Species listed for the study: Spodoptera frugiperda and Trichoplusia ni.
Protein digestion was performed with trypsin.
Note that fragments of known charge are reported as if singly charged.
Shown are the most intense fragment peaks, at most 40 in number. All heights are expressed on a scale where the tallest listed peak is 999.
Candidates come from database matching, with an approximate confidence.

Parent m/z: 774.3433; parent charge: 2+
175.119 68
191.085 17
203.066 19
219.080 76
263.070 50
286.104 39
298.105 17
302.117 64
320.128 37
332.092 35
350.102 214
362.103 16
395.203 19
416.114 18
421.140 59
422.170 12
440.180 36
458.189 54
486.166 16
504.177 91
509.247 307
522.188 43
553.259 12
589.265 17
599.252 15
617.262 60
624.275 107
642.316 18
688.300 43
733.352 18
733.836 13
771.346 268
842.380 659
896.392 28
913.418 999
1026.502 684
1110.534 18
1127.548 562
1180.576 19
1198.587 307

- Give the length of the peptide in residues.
  14 residues long.

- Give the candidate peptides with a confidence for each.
  SDM(+15.99)ATLAAFDNGYR (prob. 99%)

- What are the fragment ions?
  y1 at 175.119 | y3 at 395.203 | y4 at 509.247 | y5 at 624.275 | y6 at 771.346 | y7 at 842.380 | y8 at 913.418 | y9 at 1026.502 | y10 at 1127.548 | y11 at 1198.587 | b2 at 203.066 | b3 at 350.102 | b4 at 421.140 | b5 at 522.188 | y8-NH3 at 896.392 | y11-H2O at 1180.576 | b3-CH4SO at 286.104 | b3-H2O at 332.092 | b5-CH4SO at 458.189 | b5-H2O at 504.177 | b6-H2O at 617.262 | b7-H2O at 688.300 | internal M(+15.99)A-CO at 191.085 | internal M(+15.99)A at 219.080 | internal DM(+15.99) at 263.070 | internal M(+15.99)AT-H2O at 302.117 | internal M(+15.99)AT at 320.128

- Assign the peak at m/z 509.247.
  m/z 509.247 is y4: the last 4 residues (NGYR), charge 1+.

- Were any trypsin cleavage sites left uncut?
  No.

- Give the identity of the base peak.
  At m/z 913.418: y8, corresponding to the last 8 residues (AAFDNGYR), charge 1+.

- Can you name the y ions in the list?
  y1, y3, y4, y5, y6, y7, y8, y9, y10 and y11.